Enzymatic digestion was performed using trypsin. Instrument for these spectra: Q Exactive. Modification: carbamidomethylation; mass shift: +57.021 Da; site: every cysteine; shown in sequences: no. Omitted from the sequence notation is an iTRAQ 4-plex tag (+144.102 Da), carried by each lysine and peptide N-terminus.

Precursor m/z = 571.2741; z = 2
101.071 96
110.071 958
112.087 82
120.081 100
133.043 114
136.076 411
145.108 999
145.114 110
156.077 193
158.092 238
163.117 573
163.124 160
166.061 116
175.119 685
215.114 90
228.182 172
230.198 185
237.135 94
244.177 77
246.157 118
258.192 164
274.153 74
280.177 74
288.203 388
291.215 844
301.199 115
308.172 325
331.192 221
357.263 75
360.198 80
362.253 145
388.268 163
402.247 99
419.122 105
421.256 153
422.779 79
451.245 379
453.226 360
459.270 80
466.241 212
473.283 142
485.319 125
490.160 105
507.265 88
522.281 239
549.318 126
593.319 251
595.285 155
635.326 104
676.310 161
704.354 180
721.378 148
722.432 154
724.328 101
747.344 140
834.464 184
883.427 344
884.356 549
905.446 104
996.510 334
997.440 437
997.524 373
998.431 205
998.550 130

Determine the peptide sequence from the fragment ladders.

The precursor ion (m/z 571.2741, charge 2+) has a neutral mass of 1140.534 Da.

The y ladder begins at 19.018 (water plus a proton) and is read from the C-terminus:
y1 175.119: +156.101 = R
y? 466.241: +291.122 = possibly Q + Y
y? 595.285: +129.044 = E
y? 724.328: +129.043 = E
y? 884.356: +160.028 = C(+57.02)
MH+ minus the last y ion: 257.18 = L/I with the terminal +144.10

Series: b; read from: N-terminus; start: a proton (1.007):
b1 258.192: +257.185 = L/I with the terminal +144.10
b? 676.310: +418.118 = a gap, not read here
b? 747.344: +71.034 = A
Going from the last b ion to the whole peptide (MH+ minus water): 376.19 = a gap, not read here

Given the precursor mass, the b ion at 747.344 and the y ion at 175.119 break bonds that are 220.09 apart: possibly G + Y

What the steps support is LCEEA[gap 220.09]R; they leave the rest open. L is written for L/I.

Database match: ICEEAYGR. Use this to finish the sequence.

YG weighs 220.085, for the gap of 220.09.
Calculated mass 1140.536 Da; observed 1140.534 Da.

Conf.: confident
Labelled peaks:
whole tag 145.108
y1+ 175.119
y7+ 884.356
immonium Y 136.076
y1-NH3+ 158.092
y4+ 466.241
a1+ 230.198
b1+ 258.192
b4+ 676.310
y5+ 595.285
b5+ 747.344
immonium C(cam) 133.043
internal CEE 419.122
internal CEEA 490.160
y6+ 724.328
y2-NH3+ 215.114
immonium R-NH3 112.087